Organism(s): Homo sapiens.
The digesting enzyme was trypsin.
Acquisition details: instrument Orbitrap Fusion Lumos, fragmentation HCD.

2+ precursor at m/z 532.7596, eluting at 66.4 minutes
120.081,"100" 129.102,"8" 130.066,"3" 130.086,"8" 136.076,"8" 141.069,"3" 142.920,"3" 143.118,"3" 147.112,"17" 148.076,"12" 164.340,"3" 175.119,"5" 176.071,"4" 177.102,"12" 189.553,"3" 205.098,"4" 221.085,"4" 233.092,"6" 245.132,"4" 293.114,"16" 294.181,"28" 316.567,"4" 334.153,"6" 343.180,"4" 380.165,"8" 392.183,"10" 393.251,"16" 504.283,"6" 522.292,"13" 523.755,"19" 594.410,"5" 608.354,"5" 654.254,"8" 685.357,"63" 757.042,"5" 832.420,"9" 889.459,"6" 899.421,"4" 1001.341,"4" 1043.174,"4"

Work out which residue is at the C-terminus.
K, lysine.

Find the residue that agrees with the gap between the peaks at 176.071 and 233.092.
It works out to 57.021, which fits glycine (G) (residue mass 57.021).

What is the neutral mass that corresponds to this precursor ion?
Subtract 1.00728 from the m/z and multiply the result by 2: 1063.505 Da.

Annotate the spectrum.
147.11,y_1 +K
294.18,y_2 +F
393.25,y_3 +V
522.29,y_4 +E
685.36,y_5 +Y
343.18,y_5^2
832.42,y_6 +F
889.46,y_7 +G
176.07,b_1 +(+27.99)-F
233.09,b_2 +G
380.17,b_3 +F
129.10,y_1-H2O
130.09,y_1-NH3
504.28,y_4-H2O
654.25,b_5-H2O
148.08,a_1
205.10,a_2
523.76,precursor-H2O^2
293.11,int YE
392.18,int YEV
120.08,immonium F
136.08,immonium Y

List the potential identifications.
{"(+27.99)-FGFYEVFK": "90%"}

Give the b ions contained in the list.
b1, b2 and b3.